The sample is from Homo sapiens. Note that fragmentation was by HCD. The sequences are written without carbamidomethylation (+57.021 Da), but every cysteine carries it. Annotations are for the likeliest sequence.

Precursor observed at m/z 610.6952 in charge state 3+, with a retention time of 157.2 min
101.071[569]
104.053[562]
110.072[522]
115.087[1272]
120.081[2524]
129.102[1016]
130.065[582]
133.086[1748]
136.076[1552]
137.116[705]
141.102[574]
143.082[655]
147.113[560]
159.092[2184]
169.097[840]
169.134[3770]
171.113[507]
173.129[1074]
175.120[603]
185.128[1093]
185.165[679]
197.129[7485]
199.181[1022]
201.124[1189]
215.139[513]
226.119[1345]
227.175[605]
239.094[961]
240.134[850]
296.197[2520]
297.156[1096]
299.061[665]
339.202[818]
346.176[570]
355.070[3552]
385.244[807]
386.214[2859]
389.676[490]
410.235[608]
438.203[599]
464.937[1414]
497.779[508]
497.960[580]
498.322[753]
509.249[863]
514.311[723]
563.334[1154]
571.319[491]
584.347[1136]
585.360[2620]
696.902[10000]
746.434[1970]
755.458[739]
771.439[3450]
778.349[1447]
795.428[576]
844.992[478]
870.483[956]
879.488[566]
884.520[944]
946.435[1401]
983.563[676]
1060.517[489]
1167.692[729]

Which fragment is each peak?
y_1 +R (175.120); y_4 +PGG (386.214); y_5 +K (514.311); y_7 +QL (755.458); y_8 +D (870.483); y_9 +I (983.563); y_11 +AL (1167.692); y_11 2+ (584.347); y_13 2+ +PQ (696.902); y_14 2+ +V (746.434); y_16 3+ +PV (563.334); b_2 +AA (143.082); b_3 +P (240.134); b_4 +V (339.202); a_2 (115.087); int PVV (296.197); int PQA (297.156); Q immonium (101.071)

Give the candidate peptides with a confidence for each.
1. AAPVVPQALIDQLKPGGR - 0.99